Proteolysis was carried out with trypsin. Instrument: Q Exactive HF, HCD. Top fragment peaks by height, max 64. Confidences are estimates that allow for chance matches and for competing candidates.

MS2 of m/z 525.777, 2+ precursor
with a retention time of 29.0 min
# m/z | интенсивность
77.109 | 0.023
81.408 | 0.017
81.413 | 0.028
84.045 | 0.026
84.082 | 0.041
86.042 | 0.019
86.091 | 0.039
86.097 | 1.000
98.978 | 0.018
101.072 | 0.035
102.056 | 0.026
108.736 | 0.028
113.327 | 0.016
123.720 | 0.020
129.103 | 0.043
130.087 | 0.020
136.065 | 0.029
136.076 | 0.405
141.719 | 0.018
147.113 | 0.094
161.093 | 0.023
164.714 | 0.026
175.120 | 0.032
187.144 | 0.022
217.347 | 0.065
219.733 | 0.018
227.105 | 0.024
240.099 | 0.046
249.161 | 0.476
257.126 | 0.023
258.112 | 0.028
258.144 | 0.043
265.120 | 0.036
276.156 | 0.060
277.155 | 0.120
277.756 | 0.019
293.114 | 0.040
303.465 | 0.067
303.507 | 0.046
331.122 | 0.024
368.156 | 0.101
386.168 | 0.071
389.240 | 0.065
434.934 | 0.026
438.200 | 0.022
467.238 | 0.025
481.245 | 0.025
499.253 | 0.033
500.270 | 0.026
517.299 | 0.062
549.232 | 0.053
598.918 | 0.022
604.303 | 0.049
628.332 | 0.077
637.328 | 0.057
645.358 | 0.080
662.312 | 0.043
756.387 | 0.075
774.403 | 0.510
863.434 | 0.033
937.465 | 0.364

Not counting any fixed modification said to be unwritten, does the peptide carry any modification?
No, none.

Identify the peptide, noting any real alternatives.
IYEQQIEK
Posterior probability: 99%

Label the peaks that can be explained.
84.05: imm(E-H2O)
84.08: imm(K-NH3)
86.10: imm(L/I)
101.07: imm(Q)
102.06: imm(E)
129.10: y1-H2O+
130.09: y1-NH3+
136.08: imm(Y)
147.11: y1+
249.16: a2+
257.13: int QQ
258.14: y2-H2O+
265.12: int YE-CO
276.16: y2+
277.16: b2+
293.11: int YE
368.16: int EQQ-H2O
386.17: int EQQ
389.24: y3+
499.25: int EQQI
500.27: y4-NH3+
517.30: y4+
549.23: int YEQQ
628.33: y5-NH3+
645.36: y5+
662.31: b5+
756.39: y6-H2O+
774.40: y6+
937.47: y7+

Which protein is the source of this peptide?
Ubiquitin carboxyl-terminal hydrolase (Uch-L5, Q9XZ61), residues 229 to 236.

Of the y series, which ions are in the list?
y1, y2, y3, y4, y5, y6 and y7.

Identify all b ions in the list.
b2 and b5.